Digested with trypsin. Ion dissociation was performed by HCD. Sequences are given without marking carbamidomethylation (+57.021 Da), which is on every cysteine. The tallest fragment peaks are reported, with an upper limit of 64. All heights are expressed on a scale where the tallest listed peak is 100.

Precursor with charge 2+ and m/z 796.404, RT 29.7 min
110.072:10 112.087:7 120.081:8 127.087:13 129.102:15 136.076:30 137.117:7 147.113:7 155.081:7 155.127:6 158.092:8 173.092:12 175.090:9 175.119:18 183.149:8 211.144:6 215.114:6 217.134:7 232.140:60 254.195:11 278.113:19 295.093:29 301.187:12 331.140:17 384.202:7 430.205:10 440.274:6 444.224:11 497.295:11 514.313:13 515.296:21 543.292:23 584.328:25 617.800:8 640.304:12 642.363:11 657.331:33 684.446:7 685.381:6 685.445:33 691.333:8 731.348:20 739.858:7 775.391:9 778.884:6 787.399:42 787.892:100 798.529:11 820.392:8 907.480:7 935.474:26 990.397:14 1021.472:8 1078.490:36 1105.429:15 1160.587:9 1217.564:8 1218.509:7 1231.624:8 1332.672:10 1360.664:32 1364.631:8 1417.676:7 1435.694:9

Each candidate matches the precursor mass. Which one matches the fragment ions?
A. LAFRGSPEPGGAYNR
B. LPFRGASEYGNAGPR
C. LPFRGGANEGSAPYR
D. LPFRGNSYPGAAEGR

D, that is, LPFRGNSYPGAAEGR.

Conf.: 99%
Identified fragments:
112.087  R-NH3 immonium
120.081  F immonium
127.087  PG-CO internal
136.076  Y immonium
155.081  PG internal
158.092  y1-NH3
175.119  y1
183.149  a2
211.144  b2
215.114  y2-NH3
232.140  y2
514.313  b4
617.800  y12++
640.304  y7-NH3
657.331  y7
685.381  b6
691.333  y13++
731.348  y14-NH3++
739.858  y14++
787.399  parent-H2O++
787.892  parent-NH3++
820.392  y8
907.480  a8
935.474  b8
1021.472  y10
1078.490  y11
1160.587  b11
1217.564  y12-NH3
1231.624  b12
1332.672  a13
1360.664  b13
1364.631  y13-NH3
1417.676  b14